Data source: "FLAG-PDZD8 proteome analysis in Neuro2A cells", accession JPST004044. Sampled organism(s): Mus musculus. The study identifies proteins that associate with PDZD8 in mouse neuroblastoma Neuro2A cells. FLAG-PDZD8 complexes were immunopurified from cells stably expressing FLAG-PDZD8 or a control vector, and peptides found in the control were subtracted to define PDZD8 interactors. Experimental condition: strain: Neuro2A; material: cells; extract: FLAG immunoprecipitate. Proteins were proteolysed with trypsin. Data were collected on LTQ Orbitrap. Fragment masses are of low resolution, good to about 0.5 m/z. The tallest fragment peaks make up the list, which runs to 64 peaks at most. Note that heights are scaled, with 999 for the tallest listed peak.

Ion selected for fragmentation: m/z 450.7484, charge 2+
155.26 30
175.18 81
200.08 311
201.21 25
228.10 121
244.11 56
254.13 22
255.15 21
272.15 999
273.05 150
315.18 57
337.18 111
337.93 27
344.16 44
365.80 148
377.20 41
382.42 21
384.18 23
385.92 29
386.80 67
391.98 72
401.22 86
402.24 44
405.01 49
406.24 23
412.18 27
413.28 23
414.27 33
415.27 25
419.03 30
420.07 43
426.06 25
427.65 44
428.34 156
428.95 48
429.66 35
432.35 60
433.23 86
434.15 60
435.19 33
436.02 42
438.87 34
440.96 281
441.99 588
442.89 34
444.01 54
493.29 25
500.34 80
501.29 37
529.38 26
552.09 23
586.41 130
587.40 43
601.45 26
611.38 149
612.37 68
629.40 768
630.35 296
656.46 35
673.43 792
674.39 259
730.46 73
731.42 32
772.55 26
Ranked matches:
1. (cam)-AVSGKEPR, 0.85
Molecular formula: C37H65N13O13
Monoisotopic mass: 899.4825 Da
Precursor mass error: -0.3 ppm
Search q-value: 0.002
Species: Mus musculus
Neutral mass: 899.482 Da
Residues whose order the peaks leave open: none
Fragment assignments:
175.18: y(1)
200.08: a(2)
228.10: b(2)
272.15: y(2)
315.18: b(3)
337.18: y(6)^2
401.22: y(3)
441.99: precursor-18^2
500.34: b(5)
529.38: y(4)
586.41: y(5)
587.40: y(5)+i
611.38: b(6)-18
629.40: b(6)
630.35: b(6)+i
673.43: y(6)
674.39: y(6)+i
772.55: y(7)